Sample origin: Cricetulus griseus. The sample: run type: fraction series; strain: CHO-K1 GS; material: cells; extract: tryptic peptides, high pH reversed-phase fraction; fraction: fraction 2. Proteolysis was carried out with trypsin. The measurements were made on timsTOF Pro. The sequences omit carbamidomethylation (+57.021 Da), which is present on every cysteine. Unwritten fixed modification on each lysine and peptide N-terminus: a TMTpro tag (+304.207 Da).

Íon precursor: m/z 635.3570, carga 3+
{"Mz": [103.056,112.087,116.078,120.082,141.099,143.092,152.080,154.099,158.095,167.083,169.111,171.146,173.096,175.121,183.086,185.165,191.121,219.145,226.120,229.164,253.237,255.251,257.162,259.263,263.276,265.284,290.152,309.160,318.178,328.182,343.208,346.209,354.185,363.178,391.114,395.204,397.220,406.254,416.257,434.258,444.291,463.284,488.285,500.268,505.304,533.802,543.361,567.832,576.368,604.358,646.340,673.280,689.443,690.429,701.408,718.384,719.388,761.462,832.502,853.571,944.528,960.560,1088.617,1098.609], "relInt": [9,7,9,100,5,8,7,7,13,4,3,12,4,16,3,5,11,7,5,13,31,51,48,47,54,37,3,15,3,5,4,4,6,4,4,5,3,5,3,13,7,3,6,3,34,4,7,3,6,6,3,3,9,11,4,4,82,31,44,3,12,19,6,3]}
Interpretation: EAVDPQQAAFVVIGR (0.99)
Modified residues: only the fixed ones
Calculated monoisotopic mass: 1903.0488 Da
Share of listed intensity explained: 42%
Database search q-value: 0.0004
Protein's organism: Cricetulus griseus
Residues whose order the peaks leave open: A2-V3, V12-G14
Ions assigned: [(120.08, "imm F"), (719.39, "b4"), (832.50, "y8"), (761.46, "y7"), (960.56, "y9"), (175.12, "y1"), (434.26, "b1"), (158.10, "y1-NH3"), (690.43, "y6"), (543.36, "y5"), (444.29, "y4"), (112.09, "imm R-NH3"), (1088.62, "y10"), (604.36, "b3"), (576.37, "a3"), (226.12, "int. PQ"), (346.21, "int. FVV"), (290.15, "int. AAF"), (318.18, "int. AFV")]